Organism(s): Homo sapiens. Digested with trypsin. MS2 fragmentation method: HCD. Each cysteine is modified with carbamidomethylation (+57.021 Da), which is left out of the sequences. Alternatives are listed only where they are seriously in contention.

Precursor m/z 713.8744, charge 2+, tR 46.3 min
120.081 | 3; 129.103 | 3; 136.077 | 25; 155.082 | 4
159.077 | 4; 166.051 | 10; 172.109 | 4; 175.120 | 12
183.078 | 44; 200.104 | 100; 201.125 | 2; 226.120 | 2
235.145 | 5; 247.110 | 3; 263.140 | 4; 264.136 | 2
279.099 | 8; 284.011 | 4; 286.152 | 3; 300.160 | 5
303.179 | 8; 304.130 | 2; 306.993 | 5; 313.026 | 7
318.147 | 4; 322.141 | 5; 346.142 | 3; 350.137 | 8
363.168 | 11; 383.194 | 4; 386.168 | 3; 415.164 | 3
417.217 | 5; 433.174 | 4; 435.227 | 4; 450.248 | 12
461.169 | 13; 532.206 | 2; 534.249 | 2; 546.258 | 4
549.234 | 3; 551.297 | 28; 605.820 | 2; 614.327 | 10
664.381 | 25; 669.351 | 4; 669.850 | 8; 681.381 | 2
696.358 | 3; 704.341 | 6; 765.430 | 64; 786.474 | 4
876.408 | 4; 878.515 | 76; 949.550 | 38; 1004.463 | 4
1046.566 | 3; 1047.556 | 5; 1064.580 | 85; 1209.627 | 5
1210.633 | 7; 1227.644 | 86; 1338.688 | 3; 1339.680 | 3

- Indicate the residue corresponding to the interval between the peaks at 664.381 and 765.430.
  With a residue mass of 101.048, threonine (T) matches the gap of 101.049.

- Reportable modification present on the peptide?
  Yes, it is modified: deamidation on N4.

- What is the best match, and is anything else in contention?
  AQYN(+0.98)ALTLTFQR
How sure: near certain, 99%

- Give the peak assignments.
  {"120.08": "immonium F", "136.08": "immonium Y", "172.11": "a(2)", "175.12": "y(1)", "183.08": "b(2)-17", "200.10": "b(2)", "279.10": "internal YN(+0.98)", "286.15": "y(2)-17", "300.16": "internal N(+0.98)AL", "303.18": "y(2)", "346.14": "b(3)-17", "350.14": "internal YN(+0.98)A", "363.17": "b(3)", "450.25": "y(3)", "461.17": "b(4)-17", "532.21": "b(5)-17", "549.23": "b(5)", "551.30": "y(4)", "614.33": "y(10)^2", "664.38": "y(5)", "669.35": "y(11)-18^2", "765.43": "y(6)", "878.52": "y(7)", "949.55": "y(8)", "1046.57": "y(9)-18", "1047.56": "y(9)-17", "1064.58": "y(9)", "1209.63": "y(10)-18", "1210.63": "y(10)-18 13C", "1227.64": "y(10)", "1338.69": "y(11)-17", "1339.68": "y(11)-17 13C"}

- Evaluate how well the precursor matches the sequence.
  +6.3 ppm, based on a calculated m/z of 713.8699.

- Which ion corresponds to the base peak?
  The identity of the m/z 200.104 peak is b(2): the first 2 residues (AQ), charge 1+.